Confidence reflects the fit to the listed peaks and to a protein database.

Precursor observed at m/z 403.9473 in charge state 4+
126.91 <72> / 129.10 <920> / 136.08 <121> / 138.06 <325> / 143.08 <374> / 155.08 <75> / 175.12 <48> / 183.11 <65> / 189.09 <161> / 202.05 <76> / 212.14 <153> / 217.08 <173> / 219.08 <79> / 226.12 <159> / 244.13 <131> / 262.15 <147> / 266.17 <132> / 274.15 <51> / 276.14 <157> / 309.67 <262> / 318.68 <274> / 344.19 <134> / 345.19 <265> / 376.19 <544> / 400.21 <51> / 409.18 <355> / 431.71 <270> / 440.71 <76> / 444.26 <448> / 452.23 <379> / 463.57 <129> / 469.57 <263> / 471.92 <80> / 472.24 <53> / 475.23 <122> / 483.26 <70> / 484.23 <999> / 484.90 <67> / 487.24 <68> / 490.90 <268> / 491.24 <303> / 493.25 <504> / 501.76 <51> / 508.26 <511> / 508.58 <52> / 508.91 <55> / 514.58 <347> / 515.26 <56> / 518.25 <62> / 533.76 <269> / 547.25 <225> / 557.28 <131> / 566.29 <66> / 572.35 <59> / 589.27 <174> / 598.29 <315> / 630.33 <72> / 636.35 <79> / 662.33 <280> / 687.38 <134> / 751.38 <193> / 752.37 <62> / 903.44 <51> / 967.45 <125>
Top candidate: AAM(+15.99)KEVSEDKVM(+15.99)SR 0.99
Mods: oxidation on M3 and oxidation on M12; Elemental formula: C64H113N19O25S2; Theoretical neutral mass: 1611.7596 Da; Precursor mass error: +0.3 ppm; Explained intensity: 69%; Bond coverage: 13 of 13; Observed mass: 1611.760 Da
What each peak is: 143.08 b(2), 175.12 y(1), 189.09 int. SE-CO, 217.08 int. SE, 219.08 int. AM(+15.99), 226.12 b(3)-CH4SO, 244.13 int. DK, 262.15 y(2), 276.14 int. M(+15.99)K, 318.68 y(5)^2+, 344.19 y(6)-CH4SO^2+, 345.19 y(3)-CH4SO, 376.19 y(6)^2+, 409.18 y(3), 431.71 b(8)^2+, 440.71 y(7)^2+, 444.26 y(4)-CH4SO, 452.23 y(8)-CH4SO^2+, 472.24 int. EDKV, 475.23 y(8)-H2O^2+, 483.26 b(5)-CH4SO, 484.23 y(8)^2+, 490.90 y(12)^3+, 491.24 y(12)^3+ isotope, 508.26 y(4), 514.58 y(13)^3+, 533.76 y(9)^2+, 547.25 b(5), 566.29 y(10)-CH4SO^2+, 572.35 y(5)-CH4SO, 589.27 y(10)-H2O^2+, 598.29 y(10)^2+, 630.33 y(11)-CH4SO^2+, 636.35 y(5), 662.33 y(11)^2+, 687.38 y(6)-CH4SO, 751.38 y(6), 967.45 y(8)

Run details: Proteins were cut into peptides with trypsin. MS/MS fragmentation: HCD.